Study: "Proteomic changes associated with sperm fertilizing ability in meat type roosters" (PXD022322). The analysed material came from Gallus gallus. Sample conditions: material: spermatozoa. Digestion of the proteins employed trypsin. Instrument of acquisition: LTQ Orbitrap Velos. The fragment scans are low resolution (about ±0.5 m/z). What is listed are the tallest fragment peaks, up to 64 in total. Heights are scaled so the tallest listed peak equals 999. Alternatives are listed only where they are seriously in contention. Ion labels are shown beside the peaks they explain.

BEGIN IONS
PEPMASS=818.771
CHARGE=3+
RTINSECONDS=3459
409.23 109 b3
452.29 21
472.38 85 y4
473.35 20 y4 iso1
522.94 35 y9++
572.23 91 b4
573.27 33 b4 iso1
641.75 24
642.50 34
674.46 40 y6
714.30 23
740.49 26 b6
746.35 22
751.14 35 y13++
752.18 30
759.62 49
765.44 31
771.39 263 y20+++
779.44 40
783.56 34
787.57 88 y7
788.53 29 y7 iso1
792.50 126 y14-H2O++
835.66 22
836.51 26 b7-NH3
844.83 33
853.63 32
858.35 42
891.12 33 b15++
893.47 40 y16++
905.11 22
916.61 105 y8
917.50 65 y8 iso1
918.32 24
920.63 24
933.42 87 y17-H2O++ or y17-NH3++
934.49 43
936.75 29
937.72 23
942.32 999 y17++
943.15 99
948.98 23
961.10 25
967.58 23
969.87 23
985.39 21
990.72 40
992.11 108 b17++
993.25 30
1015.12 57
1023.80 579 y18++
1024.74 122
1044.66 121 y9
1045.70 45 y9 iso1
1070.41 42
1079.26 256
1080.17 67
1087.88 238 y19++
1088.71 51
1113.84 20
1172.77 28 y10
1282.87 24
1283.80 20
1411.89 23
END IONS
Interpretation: (ac)-THQYPALTAEQKKELSDIALR
Match confidence: 0.99
Molecular formula: C108H176N30O35 | Monoisotopic mass: 2453.2914 Da | Explained intensity: 69% | Cleavages seen: 13 of 20 | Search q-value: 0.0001 | Protein match: Fructose-bisphosphate aldolase (ALDOC, A0A8V1AIR0) | Location: 9-29 | Protein's organism: Gallus gallus